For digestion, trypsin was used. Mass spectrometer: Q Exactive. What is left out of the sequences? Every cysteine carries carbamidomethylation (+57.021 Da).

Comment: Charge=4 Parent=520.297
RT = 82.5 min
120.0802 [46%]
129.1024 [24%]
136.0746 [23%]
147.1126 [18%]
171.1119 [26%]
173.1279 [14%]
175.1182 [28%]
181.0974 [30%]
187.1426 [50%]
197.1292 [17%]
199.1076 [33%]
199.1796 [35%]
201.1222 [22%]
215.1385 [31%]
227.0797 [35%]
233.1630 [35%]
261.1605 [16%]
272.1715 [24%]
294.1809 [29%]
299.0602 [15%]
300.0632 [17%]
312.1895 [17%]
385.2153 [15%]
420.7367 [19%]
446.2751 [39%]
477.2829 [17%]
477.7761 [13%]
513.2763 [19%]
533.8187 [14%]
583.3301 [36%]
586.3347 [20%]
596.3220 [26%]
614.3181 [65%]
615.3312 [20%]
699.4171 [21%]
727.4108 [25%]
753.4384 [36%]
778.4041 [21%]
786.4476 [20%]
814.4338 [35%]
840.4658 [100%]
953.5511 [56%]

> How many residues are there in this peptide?
It contains 19 residues.

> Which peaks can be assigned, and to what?
* 175.1182 = y1 +R
* 446.2751 = y4 +SIA
* 583.3301 = y5 +H
* 753.4384 = y7 +GL
* 840.4658 = y8 +S
* 420.7367 = y8++
* 953.5511 = y9 +I
* 477.2829 = y9++
* 533.8187 = y10++ +I
* 385.2153 = b3 +LRD
* 513.2763 = b4 +Q
* 614.3181 = b5 +T
* 727.4108 = b6 +L
* 814.4338 = b7 +S
* 596.3220 = b5-H2O
* 699.4171 = a6
* 786.4476 = a7
* 171.1119 = internal GL
* 173.1279 = internal LS-CO
* 181.0974 = internal PT-H2O
* 187.1426 = internal TL-CO
* 197.1292 = internal TL-H2O
* 199.1076 = internal PT
* 201.1222 = internal LS
* 215.1385 = internal TL
* 294.1809 = internal PTI-H2O
* 312.1895 = internal PTI

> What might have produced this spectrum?
LRDQTLSPTIISGLHSIAR
Confidence: confident

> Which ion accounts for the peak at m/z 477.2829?
The m/z 477.2829 peak is y9++, meaning the last 9 residues (ISGLHSIAR), charge 2+.

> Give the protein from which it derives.
Protein transport protein Sec31A (Sec31a, Q9Z2Q1), residues 1186 to 1204.

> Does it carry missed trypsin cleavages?
missed=1; after R2.

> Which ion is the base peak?
The peak at m/z 840.4658 is y8: the last 8 residues (SGLHSIAR), charge 1+.